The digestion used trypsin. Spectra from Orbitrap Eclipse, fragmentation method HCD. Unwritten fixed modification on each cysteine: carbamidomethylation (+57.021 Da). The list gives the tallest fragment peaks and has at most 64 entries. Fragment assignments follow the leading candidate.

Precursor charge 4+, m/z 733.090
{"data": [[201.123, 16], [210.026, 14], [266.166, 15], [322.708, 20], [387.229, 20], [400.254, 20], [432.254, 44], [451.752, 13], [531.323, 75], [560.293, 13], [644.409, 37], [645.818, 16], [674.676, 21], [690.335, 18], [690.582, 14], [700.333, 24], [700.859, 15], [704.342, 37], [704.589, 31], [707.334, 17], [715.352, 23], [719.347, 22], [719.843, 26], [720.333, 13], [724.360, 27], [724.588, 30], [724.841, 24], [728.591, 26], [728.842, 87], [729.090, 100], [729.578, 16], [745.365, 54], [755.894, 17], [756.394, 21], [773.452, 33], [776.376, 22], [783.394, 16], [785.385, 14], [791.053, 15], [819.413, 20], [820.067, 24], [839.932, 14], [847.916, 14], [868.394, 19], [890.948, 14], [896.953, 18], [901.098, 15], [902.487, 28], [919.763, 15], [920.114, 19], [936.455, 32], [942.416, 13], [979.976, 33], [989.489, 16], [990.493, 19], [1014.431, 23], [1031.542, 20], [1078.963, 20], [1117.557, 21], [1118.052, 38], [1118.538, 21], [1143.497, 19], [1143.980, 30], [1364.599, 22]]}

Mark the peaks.
432.254 y3; 531.323 y4; 266.166 y4^2; 644.409 y5; 322.708 y5^2; 773.452 y6; 387.229 y6^2; 902.487 y7; 451.752 y7^2; 1031.542 y8; 719.347 y11^2; 783.394 y12^2; 839.932 y13^2; 560.293 y13^3; 674.676 y16^3; 1117.557 y18^2; 745.365 y18^3; 791.053 y19^3; 820.067 y20^3; 919.763 y23^3; 704.342 y24^4; 1364.599 b13; 868.394 b16^2; 1014.431 b18^2; 1078.963 b19^2; 1143.497 b20^2; 728.591 precursor-H2O^4; 728.842 precursor-NH3^4; 704.589 y24^4 M+1; 719.843 y11^2 M+1; 729.090 precursor-NH3^4 M+1; 1118.052 y18^2 M+1

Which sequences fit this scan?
{"DGGNQSHPDSQQLKNEYEEEIVKER": "99%"}